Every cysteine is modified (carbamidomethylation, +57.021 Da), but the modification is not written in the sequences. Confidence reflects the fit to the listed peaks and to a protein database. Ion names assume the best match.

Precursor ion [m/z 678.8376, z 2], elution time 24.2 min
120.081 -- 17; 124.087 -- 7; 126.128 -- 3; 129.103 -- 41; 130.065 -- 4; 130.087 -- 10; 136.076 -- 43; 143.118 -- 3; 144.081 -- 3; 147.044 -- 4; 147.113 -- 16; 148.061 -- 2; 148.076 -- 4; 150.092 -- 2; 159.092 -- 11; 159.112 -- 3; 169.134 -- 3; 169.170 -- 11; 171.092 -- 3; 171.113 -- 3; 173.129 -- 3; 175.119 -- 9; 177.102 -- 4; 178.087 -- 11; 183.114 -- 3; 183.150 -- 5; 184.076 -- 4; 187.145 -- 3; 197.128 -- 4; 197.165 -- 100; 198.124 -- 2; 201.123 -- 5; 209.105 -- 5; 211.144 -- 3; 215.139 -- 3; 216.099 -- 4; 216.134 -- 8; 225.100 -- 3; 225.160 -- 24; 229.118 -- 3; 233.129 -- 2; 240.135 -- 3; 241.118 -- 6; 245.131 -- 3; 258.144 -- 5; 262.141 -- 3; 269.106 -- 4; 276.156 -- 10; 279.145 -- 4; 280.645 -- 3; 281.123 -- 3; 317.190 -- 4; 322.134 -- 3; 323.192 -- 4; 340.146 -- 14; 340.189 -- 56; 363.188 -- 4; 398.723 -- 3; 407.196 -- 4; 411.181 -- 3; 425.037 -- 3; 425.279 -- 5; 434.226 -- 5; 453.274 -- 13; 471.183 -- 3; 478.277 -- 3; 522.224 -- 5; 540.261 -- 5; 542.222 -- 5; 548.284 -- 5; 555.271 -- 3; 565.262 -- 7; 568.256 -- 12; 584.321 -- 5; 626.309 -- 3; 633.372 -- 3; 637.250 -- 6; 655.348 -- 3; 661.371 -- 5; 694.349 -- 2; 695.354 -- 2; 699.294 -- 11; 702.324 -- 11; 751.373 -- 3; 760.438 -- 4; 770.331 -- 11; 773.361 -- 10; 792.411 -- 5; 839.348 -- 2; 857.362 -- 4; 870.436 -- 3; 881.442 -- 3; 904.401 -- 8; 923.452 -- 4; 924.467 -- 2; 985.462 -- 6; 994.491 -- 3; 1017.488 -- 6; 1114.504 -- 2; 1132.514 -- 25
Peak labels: 148.06 [y1], 276.16 [y2], 363.19 [y3], 434.23 [y4], 565.26 [y5], 702.32 [y6], 773.36 [y7], 904.40 [y8], 1017.49 [y9], 1132.51 [y10], 225.16 [b2], 340.19 [b3], 453.27 [b4], 584.32 [b5], 655.35 [b6], 792.41 [b7], 923.45 [b8], 994.49 [b9], 258.14 [y2-H2O], 1114.50 [y10-H2O], 197.17 [a2], 425.28 [a4], 198.12 [internal SK-H2O], 201.12 [internal DL-CO], 209.11 [internal AH], 216.13 [internal SK], 229.12 [internal DL], 245.13 [internal LM], 269.11 [internal HM], 340.15 [internal MAH], 411.18 [internal AHMA], 471.18 [internal MAHM]
Candidate sequences: {"[Delta:H(2)C(2)]-VVDLMAHMASKE": "85%"}
Modifications: an acetaldehyde adduct on the N-terminus | Explained intensity: 47% | Cleavages seen: 10 of 11 | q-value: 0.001 | Stretches of unproven order: V1-V2

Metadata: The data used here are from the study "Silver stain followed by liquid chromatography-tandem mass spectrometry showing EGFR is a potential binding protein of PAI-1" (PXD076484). Taxon: Homo sapiens. Recorded for this sample: strain: Panc-1; material: pancreatic ductal adenocarcinoma cells; treatment: pull-down with bait Flag-PAI-1; extract: anti-Flag immunoprecipitate. The digesting enzyme was trypsin. The instrument was Q Exactive Plus, and the fragmentation method was HCD.